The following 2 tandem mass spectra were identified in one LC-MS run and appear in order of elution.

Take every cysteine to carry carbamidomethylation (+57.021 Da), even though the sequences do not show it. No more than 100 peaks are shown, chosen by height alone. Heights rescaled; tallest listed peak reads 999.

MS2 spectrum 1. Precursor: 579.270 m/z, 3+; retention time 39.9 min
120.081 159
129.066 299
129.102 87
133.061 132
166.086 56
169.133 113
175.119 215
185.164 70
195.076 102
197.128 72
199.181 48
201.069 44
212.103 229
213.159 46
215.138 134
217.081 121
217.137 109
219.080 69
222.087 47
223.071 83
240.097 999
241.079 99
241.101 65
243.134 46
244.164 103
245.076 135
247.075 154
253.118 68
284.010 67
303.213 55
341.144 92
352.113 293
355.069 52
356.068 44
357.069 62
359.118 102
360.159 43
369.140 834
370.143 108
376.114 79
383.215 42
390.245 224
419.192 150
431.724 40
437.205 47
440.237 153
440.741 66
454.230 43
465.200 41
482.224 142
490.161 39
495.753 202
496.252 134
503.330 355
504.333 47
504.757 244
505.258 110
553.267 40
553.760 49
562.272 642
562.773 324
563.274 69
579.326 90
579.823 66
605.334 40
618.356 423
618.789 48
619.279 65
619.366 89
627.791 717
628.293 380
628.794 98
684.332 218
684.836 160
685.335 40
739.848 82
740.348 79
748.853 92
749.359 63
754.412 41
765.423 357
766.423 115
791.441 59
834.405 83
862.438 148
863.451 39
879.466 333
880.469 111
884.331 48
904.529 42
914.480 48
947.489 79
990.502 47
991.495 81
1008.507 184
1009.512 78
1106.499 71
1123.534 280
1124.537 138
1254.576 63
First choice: [Gln->pyro-Glu]-QQELMDENFDLSKR [almost certain, 99%]
Modified residues: cyclisation to pyroglutamate on the N-terminus
Elemental formula: C73H114N20O27S
Calculated monoisotopic mass: 1734.7883 Da
Explained intensity: 81%
Bonds covered: 12 of 13
Taxon: Homo sapiens
Fragment matches:
- y1, 175.119
- y2, 303.213
- y3, 390.245
- y4, 503.330
- y5, 618.356
- y6, 765.423
- y6^2, 383.215
- y7, 879.466
- y7^2, 440.237
- y8, 1008.507
- y8^2, 504.757
- y9, 1123.534
- y9^2, 562.272
- y10, 1254.576
- y10^2, 627.791
- y11^2, 684.332
- y12^2, 748.853
- b2, 240.097
- b3, 369.140
- b4, 482.224
- y7-17, 862.438
- y7-17^2, 431.724
- y8-18, 990.502
- y8-18^2, 495.753
- y9-17, 1106.499
- y9-18^2, 553.267
- y9-17^2, 553.760
- y10-18^2, 618.789
- y10-17^2, 619.279
- y12-18^2, 739.848
- b2-18, 222.087
- b2-17, 223.071
- b3-17, 352.113
- b4-17, 465.200
- a2, 212.103
- a3, 341.144
- a4, 454.230
- internal-EL-28, 215.138
- internal-DE-28, 217.081
- internal-MD-28, 219.080
- internal-EL, 243.134
- internal-DE, 245.076
- internal-MD, 247.075
- internal-DEN, 359.118
- internal-LMD, 360.159
- internal-MDE, 376.114
- internal-MDEN, 490.161
- F immonium, 120.081
- b2 M+1, 241.101
- b3 M+1, 370.143
- y7^2 M+1, 440.741
- y8-18^2 M+1, 496.252
- y4 M+1, 504.333
- y8^2 M+1, 505.258
- y9^2 M+1, 562.773
- y9^2 M+2, 563.274
- y10^2 M+1, 628.293
- y10^2 M+2, 628.794
- y11^2 M+1, 684.836
- y11^2 M+2, 685.335
- y12-18^2 M+1, 740.348
- y12^2 M+1, 749.359
- y6 M+1, 766.423
- y7 M+1, 880.469
- y8 M+1, 1009.512
- y9 M+1, 1124.537

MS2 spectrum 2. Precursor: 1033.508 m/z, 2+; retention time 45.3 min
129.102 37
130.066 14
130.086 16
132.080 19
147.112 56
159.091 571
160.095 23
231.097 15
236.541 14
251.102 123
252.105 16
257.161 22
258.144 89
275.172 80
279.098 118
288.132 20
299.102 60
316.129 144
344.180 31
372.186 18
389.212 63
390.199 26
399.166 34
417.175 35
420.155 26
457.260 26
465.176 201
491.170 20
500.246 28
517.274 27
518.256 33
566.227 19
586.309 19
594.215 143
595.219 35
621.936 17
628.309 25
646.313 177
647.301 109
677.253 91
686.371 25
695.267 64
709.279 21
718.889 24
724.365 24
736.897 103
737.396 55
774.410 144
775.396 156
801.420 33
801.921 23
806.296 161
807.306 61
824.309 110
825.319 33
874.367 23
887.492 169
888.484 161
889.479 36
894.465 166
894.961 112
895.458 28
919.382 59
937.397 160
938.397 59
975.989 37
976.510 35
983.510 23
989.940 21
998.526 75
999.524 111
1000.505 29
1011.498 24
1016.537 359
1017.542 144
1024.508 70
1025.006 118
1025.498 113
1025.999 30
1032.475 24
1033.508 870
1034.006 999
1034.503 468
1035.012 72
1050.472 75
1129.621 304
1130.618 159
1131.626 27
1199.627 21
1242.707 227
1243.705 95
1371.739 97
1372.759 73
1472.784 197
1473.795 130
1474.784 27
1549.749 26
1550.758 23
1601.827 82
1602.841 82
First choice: DYWETELLQ[Deamidated]LKEQNQK [highly likely, 90%]
Modified residues: deamidation on Q9
Elemental formula: C92H140N22O32
Calculated monoisotopic mass: 2065.0004 Da
Explained intensity: 87%
Bonds covered: 15 of 15
Taxon: Homo sapiens
Fragment matches:
- y1, 147.112
- y2, 275.172
- y3, 389.212
- y4, 517.274
- y5, 646.313
- y6, 774.410
- y7, 887.492
- y8, 1016.537
- y9, 1129.621
- y10, 1242.707
- y11, 1371.739
- y11^2, 686.371
- y12, 1472.784
- y12^2, 736.897
- y13, 1601.827
- y13^2, 801.420
- y14^2, 894.465
- y15^2, 975.989
- b2, 279.098
- b3, 465.176
- b4, 594.215
- b5, 695.267
- b6, 824.309
- b7, 937.397
- b8, 1050.472
- b12, 1549.749
- y1-18, 129.102
- y1-17, 130.086
- y2-18, 257.161
- y2-17, 258.144
- y3-17, 372.186
- y4-17, 500.246
- y5-18, 628.309
- y8-18, 998.526
- y8-17, 999.524
- b5-18, 677.253
- b6-18, 806.296
- b7-18, 919.382
- a2, 251.102
- a4, 566.227
- prec-18^2, 1024.508
- prec-17^2, 1025.006
- prec^2, 1033.508
- internal-ET, 231.097
- internal-WE-28, 288.132
- internal-WE, 316.129
- internal-TEL, 344.180
- internal-WET-18, 399.166
- internal-WET, 417.175
- W immonium, 159.091
- W immonium M+1, 160.095
- a2 M+1, 252.105
- b4 M+1, 595.219
- y12^2 M+1, 737.396
- y13^2 M+1, 801.921
- b6 M+1, 825.319
- y14^2 M+1, 894.961
- y14^2 M+2, 895.458
- b7 M+1, 938.397
- y8 M+1, 1017.542
- prec^2 M+1, 1034.006
- prec^2 M+2, 1034.503
- prec^2 M+3, 1035.012
- y9 M+1, 1130.618
- y9 M+2, 1131.626
- y10 M+1, 1243.705
- y12 M+1, 1473.795
- b12 M+1, 1550.758
- y13 M+1, 1602.841

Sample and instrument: The origin of the sample is Homo sapiens. Protease: trypsin. How were the ions fragmented? By HCD.